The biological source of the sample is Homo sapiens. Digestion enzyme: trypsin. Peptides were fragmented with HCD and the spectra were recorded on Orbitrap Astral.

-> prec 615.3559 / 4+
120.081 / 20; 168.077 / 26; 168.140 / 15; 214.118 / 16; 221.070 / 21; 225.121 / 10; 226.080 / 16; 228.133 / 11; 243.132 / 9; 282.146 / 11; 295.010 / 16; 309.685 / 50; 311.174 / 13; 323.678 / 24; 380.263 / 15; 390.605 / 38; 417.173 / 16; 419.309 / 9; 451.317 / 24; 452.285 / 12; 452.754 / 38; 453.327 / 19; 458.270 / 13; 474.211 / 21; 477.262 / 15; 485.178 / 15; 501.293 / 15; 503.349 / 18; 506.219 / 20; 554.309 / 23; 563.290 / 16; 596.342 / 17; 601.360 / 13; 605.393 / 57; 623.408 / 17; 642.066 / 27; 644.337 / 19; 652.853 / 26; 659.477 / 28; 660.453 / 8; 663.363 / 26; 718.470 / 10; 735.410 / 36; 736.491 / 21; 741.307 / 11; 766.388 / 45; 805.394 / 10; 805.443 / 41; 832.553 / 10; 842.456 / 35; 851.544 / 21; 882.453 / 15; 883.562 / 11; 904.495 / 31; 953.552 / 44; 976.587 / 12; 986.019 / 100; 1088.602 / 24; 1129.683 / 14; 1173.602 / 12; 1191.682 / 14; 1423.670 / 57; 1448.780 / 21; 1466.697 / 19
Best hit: [TMTpro]-DGVSAAVISAELASFLATK[TMTpro] (prob. 0.90)
Modifications: a TMTpro tag on the N-terminus and a TMTpro tag on K19
Chemical formula: C98[13C]14H186N22[15N]4O34
Calculated monoisotopic mass: 2457.3976 Da
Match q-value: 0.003
Protein's organism: Homo sapiens
Observed mass: 2457.394 Da
Residues the ladder does not order: D1-G2, V3-S4, I8-S14, A17-T18
What each peak is: y1 (451.317) | y3 (623.408) | y4 (736.491) | y5 (883.562) | b2 (477.262) | b4 (663.363) | b6 (805.443) | b7 (904.495) | y3-H2O (605.393) | y4-H2O (718.470) | y6-NH3 (953.552) | imm F (120.081)